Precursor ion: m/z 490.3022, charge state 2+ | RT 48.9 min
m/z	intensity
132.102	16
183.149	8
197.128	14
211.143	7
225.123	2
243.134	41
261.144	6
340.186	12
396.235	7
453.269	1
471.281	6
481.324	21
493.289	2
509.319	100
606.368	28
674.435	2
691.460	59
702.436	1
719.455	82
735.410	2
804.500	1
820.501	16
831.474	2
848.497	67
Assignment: RPAAIPIEI
Estimated confidence: 0.99
Modifications: none | Chemical formula: C45H78N12O12 | Theoretical neutral mass: 978.5862 Da | Intensity explained: 95% | Backbone bonds with an ion: 5 of 8 | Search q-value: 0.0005 | Organism: Homo sapiens | Observed mass: 978.590 Da | Residues whose order the peaks leave open: R1-A4
Assigned peaks:
y1: 132.102
internal IP-CO: 183.149
internal IP: 211.143
y2-H2O: 243.134
y2: 261.144
internal PIE: 340.186
b4: 396.235
y4-H2O: 453.269
y4: 471.281
a5: 481.324
b5: 509.319
b6: 606.368
a7: 691.460
b7-NH3: 702.436
b7: 719.455
a8: 820.501
b8-NH3: 831.474
b8: 848.497

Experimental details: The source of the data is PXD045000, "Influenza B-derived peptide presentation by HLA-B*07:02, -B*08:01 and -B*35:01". Species of origin: Homo sapiens. Conditions of this sample: strain: C1R.B*07:02; material: B-lymphoblastoid cells; genotype: transfected with HLA-B*07:02; treatment: uninfected; extract: HLA class I peptides immunopurified with W6/32 antibody; fraction: pool 3. The peptides went into the measurement without being digested by a protease. Instrument | Q Exactive.